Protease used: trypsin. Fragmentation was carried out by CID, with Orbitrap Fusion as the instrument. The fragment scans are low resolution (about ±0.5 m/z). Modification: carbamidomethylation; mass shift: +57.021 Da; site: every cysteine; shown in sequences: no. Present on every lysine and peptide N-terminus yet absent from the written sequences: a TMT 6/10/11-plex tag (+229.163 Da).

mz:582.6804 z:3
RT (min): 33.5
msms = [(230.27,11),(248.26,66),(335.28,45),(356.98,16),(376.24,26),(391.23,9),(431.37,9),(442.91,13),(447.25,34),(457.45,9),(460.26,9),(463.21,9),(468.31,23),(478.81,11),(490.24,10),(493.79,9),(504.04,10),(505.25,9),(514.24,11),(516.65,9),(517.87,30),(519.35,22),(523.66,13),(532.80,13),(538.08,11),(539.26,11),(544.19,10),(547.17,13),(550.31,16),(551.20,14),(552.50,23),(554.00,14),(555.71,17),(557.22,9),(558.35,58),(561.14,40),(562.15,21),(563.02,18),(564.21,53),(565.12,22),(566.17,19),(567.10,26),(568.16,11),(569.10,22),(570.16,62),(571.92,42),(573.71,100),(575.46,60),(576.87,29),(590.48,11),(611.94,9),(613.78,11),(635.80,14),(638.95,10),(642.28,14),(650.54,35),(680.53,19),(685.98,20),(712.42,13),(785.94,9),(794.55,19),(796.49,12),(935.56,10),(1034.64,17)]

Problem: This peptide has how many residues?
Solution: It contains 10 residues.

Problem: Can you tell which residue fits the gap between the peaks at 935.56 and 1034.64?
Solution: Here the gap is 99.08, a match for valine (V) with its residue mass of 99.07.

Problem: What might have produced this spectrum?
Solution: RCYLLVHQAK
Chance of being right: 99%

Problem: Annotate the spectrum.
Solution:
| m/z | ion |
|---|---|
| 376.24 | y1 |
| 447.25 | y2 |
| 575.46 | y3 |
| 712.42 | y4 |
| 519.35 | y7++ |
| 935.56 | b5 |
| 468.31 | b5++ |
| 1034.64 | b6 |
| 517.87 | b6++ |
| 650.54 | b8++ |
| 685.98 | b9++ |
| 558.35 | y3-NH3 |
| 576.87 | prec-H2O+++ |

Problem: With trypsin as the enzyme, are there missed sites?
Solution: 1, C-terminal to R1.

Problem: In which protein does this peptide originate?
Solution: RNA cytosine C(5)-methyltransferase NSUN2 (NSUN2, Q08J23), residues 220 to 229.

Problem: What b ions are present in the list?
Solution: b5, b6, b8 and b9.

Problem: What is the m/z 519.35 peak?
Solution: You are looking at y7++ at m/z 519.35, which corresponds to the last 7 residues (LLVHQAK), charge 2+.